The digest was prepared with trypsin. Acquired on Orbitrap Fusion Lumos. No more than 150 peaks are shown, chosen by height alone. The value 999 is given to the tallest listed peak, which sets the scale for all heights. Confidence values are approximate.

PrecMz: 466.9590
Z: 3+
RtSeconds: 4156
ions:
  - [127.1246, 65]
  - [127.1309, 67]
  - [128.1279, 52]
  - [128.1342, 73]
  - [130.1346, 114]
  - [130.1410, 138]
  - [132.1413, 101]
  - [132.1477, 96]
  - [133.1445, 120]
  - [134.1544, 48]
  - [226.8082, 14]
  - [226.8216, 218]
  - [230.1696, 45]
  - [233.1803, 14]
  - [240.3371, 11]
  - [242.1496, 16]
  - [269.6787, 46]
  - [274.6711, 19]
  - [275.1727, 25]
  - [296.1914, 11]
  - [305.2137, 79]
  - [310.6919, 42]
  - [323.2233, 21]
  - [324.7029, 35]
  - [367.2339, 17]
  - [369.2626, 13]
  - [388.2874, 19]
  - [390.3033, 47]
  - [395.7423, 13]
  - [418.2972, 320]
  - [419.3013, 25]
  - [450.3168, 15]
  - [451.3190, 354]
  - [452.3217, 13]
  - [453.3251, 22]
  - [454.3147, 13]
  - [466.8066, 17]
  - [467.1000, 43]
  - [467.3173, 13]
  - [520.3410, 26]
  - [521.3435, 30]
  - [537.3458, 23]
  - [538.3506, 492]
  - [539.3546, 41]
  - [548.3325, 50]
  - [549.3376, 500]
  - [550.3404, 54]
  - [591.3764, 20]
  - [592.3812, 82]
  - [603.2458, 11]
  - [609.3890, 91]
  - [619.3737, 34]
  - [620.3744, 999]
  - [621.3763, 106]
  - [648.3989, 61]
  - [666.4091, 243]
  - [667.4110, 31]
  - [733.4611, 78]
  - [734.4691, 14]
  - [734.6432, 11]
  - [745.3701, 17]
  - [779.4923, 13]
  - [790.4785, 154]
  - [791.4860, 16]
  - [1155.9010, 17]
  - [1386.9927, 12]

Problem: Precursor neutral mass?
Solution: 1397.855 Da, calculated as (m/z − 1.00728) × 3.

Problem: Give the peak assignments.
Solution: 451.32: y1+ | 538.35: y2+ | 269.68: y2++ | 609.39: y3+ | 666.41: y4+ | 779.49: y5+ | 418.30: b1+ | 549.34: b2+ | 620.37: b3+ | 733.46: b4+ | 790.48: b5+ | 520.34: y2-H2O+ | 591.38: y3-H2O+ | 296.19: y3-H2O++ | 648.40: y4-H2O+ | 324.70: y4-H2O++ | 390.30: a1+ | 521.34: a2+ | 592.38: a3+ | 242.15: internal ALG | 305.21: intact tag | 127.12: tag reporter | 127.13: tag reporter | 128.13: tag reporter | 128.13: tag reporter | 130.13: tag reporter | 130.14: tag reporter | 132.14: tag reporter | 132.15: tag reporter | 133.14: tag reporter | 134.15: tag reporter | 419.30: b1+ 13C | 452.32: y1+ 13C | 539.35: y2+ 13C | 550.34: b2+ 13C | 621.38: b3+ 13C | 667.41: y4+ 13C | 734.47: b4+ 13C | 791.49: b5+ 13C

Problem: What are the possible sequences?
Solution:
#1 (tmtpro)-LMALGASK(tmtpro) | 0.99